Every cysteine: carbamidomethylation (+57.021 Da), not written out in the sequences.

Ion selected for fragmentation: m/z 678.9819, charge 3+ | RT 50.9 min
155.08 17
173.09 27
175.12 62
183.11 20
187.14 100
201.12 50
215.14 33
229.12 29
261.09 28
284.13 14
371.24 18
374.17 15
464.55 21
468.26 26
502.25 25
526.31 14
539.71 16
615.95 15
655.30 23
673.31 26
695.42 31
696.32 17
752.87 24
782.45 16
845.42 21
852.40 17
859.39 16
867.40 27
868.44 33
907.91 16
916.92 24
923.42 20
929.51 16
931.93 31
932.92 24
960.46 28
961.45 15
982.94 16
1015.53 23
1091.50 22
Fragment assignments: -
Putative IDs: no reliable match
Measured neutral mass: 2033.924 Da

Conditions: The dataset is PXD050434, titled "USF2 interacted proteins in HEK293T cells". Sampled organism(s): Homo sapiens. Sample details: strain: HEK293T; material: cells; genotype: overexpression of GFP-USF2; treatment: GFP-Trap pull-down (bait GFP-USF2); extract: GFP-Trap eluate. Digestion was done with trypsin. Fragment spectra were generated by HCD and measured on Orbitrap Exploris 240.